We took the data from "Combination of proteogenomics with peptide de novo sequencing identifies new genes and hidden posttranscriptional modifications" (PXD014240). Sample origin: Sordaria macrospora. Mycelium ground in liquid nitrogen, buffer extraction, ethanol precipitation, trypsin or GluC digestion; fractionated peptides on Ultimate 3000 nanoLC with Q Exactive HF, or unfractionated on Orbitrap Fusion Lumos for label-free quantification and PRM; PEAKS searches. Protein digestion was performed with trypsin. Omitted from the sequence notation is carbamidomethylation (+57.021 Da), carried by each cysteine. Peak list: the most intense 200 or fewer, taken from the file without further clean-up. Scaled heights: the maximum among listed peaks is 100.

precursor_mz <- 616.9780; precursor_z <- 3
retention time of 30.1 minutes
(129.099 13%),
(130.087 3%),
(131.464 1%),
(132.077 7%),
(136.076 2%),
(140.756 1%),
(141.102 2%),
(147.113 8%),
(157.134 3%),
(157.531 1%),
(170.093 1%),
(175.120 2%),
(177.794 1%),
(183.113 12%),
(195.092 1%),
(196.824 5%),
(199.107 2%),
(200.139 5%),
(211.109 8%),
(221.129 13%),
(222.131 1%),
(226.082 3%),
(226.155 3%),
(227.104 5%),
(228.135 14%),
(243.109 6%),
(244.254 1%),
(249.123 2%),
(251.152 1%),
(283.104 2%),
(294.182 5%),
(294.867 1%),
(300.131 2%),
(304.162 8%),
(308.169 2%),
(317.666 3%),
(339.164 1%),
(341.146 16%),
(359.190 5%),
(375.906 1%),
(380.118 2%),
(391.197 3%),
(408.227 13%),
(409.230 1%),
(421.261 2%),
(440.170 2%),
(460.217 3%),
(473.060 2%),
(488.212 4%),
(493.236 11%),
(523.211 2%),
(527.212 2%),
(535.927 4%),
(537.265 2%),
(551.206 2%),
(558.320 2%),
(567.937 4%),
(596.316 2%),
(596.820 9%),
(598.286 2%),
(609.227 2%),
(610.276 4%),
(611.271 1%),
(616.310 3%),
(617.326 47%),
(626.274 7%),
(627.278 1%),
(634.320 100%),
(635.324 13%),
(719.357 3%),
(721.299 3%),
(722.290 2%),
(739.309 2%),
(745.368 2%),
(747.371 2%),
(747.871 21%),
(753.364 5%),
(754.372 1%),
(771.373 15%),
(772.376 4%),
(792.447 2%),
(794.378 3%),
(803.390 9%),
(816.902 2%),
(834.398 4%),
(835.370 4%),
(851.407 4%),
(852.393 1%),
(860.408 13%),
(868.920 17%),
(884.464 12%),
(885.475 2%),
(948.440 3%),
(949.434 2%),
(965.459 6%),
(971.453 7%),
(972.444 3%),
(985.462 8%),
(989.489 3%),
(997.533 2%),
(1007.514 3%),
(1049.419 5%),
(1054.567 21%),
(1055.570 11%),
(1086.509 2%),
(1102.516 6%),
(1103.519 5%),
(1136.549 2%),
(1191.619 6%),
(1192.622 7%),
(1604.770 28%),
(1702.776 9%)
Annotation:
  634.32 y5
  1604.77 y14-17
  1054.57 y9
  341.15 internal PEN
  771.37 y6
  228.14 b2
  408.23 y3
  635.32 y5 isotope
  884.46 y7
  1055.57 y9 isotope
  211.11 b2-17
  147.11 y1
  1192.62 y10 isotope
  243.11 internal NQ
  965.46 b9
  1191.62 y10
  753.36 y6-18
  227.10 internal PE
  294.18 y2
  200.14 a2
  772.38 y6 isotope
  488.21 internal PENF
  948.44 b9-17
  130.09 y1-17
  391.20 y3-17
  317.67 y5^2
  596.32 y10^2
  747.37 y13^2
  997.53 y8
  885.48 y7 isotope
  300.13 internal NQG
  537.27 y4
  199.11 internal PE-28
  440.17 internal GNMH
  308.17 internal HGI
  339.16 b3-17
  852.39 b8
  251.15 internal LH
  754.37 y6-18 isotope
  409.23 y3 isotope
Likeliest peptide: INQGNMHGILHPENFK
Est. probability: 0.99
Lower-ranked matches: -
Modified residues: none; Explained intensity: 50%; Backbone bonds with an ion: 12 of 15; Protein's organism: Sordaria macrospora; Order not fixed by the main ion series: I1-N2, G4-M6